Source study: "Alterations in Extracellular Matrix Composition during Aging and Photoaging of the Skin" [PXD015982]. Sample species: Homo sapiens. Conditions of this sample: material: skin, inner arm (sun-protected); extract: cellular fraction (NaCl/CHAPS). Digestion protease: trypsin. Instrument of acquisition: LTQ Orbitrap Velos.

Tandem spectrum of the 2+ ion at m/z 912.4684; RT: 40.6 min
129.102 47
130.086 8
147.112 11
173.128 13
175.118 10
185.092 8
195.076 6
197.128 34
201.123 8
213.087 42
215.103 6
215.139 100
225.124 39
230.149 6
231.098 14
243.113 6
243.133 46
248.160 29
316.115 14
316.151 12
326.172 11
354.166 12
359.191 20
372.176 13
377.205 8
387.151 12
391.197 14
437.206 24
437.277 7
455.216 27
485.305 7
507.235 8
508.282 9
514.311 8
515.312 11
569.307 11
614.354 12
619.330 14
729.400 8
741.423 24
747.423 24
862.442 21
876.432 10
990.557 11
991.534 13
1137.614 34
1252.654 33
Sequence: ELETVDFKDKLEETK - firm, 99%
Chemical formula: C80H130N18O30 | Theoretical neutral mass: 1822.9200 Da | Intensity explained: 73% | Bonds covered: 11 of 14 | From protein: Serpin B5 (SERPINB5, P36952) | Location: 115-129 | Protein's organism: Homo sapiens | Observed mass: 1822.922 Da | Residues the ladder does not order: E1-L2, T4-V5, L11-E12
Peak identities:
ion	m/z
y1	147.11
y2	248.16
y3	377.21
y5	619.33
y6	747.42
y7	862.44
y8	990.56
y9	1137.61
y9^2+	569.31
y10	1252.65
b2	243.13
b3	372.18
y1-18	129.10
y1-17	130.09
y2-18	230.15
y3-18	359.19
b2-18	225.12
b3-18	354.17
b4-18	455.22
a2	215.14
int TV-28	173.13
int TV	201.12
int ET-18	213.09
int VD	215.10
int ET	231.10
int TVD	316.15
int DFK	391.20
int KDKL	485.31